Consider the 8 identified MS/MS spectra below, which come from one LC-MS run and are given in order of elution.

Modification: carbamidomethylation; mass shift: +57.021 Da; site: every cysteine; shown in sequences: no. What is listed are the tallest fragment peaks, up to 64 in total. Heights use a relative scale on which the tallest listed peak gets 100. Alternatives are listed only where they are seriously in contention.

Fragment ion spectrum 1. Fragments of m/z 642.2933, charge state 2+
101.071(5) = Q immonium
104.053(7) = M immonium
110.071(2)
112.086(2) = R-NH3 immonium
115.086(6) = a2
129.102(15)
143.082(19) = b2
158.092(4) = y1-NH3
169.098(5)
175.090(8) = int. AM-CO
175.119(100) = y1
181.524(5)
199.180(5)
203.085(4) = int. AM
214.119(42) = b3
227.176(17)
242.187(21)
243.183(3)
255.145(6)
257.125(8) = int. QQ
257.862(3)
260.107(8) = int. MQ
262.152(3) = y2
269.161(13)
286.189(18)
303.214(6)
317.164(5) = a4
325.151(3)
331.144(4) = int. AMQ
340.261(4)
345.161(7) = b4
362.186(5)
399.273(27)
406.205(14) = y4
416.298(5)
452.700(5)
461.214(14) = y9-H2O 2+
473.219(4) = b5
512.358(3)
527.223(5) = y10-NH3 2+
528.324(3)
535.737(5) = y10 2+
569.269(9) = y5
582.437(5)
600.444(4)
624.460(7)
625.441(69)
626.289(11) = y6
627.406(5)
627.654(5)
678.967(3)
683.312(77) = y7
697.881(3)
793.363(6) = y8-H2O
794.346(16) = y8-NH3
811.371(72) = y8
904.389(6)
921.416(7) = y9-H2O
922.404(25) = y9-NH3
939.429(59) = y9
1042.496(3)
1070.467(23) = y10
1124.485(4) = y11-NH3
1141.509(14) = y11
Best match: AAAMQQGGYGSSR
ID confidence: very high
Molecular formula: C51H82N18O19S

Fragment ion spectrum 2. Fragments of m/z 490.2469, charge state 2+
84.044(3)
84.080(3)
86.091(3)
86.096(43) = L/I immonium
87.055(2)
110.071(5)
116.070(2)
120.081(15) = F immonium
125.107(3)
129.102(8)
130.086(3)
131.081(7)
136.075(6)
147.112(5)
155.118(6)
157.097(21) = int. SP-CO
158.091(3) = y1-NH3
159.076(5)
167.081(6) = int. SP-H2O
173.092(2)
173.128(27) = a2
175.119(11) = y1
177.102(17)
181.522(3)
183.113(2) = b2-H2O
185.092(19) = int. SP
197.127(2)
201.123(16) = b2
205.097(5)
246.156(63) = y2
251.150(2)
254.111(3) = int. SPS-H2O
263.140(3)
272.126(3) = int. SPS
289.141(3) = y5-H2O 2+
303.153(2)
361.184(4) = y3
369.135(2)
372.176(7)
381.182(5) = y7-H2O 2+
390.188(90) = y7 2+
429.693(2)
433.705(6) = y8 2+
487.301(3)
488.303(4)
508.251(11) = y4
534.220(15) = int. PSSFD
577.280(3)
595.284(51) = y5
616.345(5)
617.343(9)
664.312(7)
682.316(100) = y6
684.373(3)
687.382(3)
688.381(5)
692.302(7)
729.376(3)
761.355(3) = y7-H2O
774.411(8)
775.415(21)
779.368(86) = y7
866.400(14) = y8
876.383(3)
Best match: LSPSSFDAR
ID confidence: very high
Molecular formula: C42H66N12O15

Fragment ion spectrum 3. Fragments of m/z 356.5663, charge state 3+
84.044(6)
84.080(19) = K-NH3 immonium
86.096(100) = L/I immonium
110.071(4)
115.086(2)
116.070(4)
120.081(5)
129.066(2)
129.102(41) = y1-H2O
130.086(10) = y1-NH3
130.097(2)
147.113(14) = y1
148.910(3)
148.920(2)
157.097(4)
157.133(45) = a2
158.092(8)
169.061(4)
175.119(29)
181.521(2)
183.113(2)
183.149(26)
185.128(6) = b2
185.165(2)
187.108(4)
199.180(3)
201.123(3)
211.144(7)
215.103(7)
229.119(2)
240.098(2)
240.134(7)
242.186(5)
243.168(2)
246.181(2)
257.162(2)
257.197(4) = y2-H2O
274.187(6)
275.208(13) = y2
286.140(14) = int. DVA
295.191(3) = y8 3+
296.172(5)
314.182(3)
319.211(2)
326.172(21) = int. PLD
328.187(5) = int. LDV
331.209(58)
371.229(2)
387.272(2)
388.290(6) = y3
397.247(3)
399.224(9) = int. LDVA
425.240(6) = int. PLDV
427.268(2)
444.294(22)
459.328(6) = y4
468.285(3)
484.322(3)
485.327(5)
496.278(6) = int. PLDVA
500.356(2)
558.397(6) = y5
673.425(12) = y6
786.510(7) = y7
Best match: ALPLDVAIKK
ID confidence: very high
Molecular formula: C50H90N12O13

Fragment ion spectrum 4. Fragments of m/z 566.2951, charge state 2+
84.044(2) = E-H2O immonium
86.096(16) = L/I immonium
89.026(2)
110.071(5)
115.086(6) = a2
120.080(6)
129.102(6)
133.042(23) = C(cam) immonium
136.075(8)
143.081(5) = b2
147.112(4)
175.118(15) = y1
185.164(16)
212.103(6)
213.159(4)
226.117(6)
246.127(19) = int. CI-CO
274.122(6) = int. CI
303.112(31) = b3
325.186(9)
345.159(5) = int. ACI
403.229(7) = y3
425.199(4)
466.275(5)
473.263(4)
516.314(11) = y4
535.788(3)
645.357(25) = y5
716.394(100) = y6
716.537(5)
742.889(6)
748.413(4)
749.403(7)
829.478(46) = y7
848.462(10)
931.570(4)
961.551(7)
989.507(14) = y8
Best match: AACIAEILDR
ID confidence: very high
Molecular formula: C47H82N14O16S

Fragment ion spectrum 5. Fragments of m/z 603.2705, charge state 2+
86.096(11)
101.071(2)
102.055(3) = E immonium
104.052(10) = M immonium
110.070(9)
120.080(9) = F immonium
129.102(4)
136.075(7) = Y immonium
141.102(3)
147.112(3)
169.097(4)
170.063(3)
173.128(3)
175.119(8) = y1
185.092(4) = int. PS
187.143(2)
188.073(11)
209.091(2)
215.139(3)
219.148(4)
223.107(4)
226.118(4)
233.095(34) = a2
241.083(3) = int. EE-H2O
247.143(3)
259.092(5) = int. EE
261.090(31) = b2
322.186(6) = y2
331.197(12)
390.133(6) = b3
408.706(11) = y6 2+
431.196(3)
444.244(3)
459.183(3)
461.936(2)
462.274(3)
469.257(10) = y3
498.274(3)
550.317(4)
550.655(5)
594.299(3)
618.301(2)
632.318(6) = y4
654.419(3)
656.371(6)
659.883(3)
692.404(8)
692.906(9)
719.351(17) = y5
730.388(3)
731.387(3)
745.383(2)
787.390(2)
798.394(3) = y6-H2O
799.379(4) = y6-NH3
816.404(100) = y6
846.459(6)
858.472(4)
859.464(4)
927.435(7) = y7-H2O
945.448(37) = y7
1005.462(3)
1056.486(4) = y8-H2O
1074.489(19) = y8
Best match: MEEPSYFFR
ID confidence: very high
Molecular formula: C56H76N12O16S

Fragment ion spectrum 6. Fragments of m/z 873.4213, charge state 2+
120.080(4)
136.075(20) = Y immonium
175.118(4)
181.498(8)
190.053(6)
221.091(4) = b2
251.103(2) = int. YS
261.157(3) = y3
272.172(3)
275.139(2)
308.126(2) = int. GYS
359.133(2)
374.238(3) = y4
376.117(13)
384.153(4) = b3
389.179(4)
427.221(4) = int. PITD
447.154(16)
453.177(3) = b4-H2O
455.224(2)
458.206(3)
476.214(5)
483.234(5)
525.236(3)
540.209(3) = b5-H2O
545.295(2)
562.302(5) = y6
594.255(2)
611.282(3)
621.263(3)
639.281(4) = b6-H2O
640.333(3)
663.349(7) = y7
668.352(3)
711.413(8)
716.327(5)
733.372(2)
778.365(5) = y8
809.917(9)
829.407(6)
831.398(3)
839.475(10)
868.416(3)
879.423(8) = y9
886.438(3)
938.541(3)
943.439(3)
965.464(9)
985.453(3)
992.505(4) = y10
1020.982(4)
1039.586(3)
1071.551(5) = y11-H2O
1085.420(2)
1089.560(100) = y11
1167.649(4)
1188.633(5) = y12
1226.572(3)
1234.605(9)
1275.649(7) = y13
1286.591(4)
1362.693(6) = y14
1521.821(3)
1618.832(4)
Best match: YGYSSVPITDTGMLGGK
ID confidence: very high
Molecular formula: C77H120N18O26S

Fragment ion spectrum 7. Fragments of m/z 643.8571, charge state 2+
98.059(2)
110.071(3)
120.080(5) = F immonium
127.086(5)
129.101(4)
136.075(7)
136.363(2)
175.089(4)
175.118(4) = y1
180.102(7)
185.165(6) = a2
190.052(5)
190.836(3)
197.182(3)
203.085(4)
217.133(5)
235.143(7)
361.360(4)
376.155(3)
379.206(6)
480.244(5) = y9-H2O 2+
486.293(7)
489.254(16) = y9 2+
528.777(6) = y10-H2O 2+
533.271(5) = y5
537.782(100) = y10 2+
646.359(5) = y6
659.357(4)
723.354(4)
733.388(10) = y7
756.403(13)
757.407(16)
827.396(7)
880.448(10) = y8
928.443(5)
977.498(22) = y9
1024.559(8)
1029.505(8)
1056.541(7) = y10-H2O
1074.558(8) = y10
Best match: LVPPFSLSAAER
ID confidence: very high
Molecular formula: C59H95N15O17

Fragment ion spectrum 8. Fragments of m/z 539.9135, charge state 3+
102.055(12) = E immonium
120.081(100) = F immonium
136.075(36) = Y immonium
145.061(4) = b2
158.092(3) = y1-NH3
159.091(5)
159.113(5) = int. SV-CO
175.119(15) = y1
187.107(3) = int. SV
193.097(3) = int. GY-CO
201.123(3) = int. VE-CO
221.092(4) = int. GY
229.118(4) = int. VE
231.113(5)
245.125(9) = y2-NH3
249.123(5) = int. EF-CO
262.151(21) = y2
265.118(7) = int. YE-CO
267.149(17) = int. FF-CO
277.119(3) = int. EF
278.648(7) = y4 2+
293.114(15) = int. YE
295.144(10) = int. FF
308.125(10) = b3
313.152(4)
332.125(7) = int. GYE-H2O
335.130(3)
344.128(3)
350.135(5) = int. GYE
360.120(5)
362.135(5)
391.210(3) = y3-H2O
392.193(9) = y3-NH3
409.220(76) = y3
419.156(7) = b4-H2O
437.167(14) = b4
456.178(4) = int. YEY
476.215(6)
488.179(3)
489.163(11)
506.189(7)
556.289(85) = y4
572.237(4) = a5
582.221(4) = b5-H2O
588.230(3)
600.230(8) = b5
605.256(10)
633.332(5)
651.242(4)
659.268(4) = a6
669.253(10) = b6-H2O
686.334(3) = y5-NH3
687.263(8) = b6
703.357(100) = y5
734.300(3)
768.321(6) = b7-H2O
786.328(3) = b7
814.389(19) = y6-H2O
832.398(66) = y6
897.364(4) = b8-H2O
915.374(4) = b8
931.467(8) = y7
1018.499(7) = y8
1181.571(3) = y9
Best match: SGYEYSVEFFFSR
ID confidence: very high
Molecular formula: C77H100N16O23

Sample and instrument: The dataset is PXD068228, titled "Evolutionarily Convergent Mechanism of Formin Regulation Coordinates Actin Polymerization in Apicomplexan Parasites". The sample was obtained from Toxoplasma gondii ME49. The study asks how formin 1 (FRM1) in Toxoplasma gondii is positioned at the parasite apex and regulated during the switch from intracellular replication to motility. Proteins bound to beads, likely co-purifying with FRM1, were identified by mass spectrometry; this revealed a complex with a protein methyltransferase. Recorded for this sample: strain: ME49; extract: in-gel tryptic digest. Proteins were cut into peptides with trypsin. The instrument was Orbitrap Eclipse.